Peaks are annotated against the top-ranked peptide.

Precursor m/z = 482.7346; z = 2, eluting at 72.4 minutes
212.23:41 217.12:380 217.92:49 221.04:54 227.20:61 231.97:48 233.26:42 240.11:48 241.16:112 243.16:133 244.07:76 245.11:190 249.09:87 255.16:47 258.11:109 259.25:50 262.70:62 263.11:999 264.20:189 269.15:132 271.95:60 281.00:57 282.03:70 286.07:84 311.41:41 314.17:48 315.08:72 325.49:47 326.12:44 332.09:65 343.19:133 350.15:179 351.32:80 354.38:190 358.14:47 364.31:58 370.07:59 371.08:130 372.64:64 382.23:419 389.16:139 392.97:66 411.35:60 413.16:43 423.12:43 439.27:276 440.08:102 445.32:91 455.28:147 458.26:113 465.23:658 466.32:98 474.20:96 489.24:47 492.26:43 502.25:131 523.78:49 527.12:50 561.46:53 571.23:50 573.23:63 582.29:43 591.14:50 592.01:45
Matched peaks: 263.11 -> y2 +PF, 350.15 -> y3 +S, 245.11 -> b2 +DE, 332.09 -> b3 +S, 389.16 -> b4 +G, 502.25 -> b5 +I, 314.17 -> b3-H2O, 371.08 -> b4-H2O, 217.12 -> a2
Candidate peptides:
* DESGILSPF - firm
Mass error: -0.3 ppm; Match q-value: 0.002; Observed mass: 963.455 Da; Specificity: one end was not made by the enzyme

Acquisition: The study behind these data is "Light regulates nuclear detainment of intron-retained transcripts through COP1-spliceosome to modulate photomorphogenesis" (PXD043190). In terms of species, the sample is from Arabidopsis thaliana. Recorded for this sample: genotype: DCS5 overexpression (YFP tag); treatment: immunoprecipitation bait DCS5 (YFP tag). Proteins were digested with trypsin. Data were collected with HCD fragmentation on Orbitrap Fusion. Fragments were measured at unit resolution, so match them within 0.5 m/z.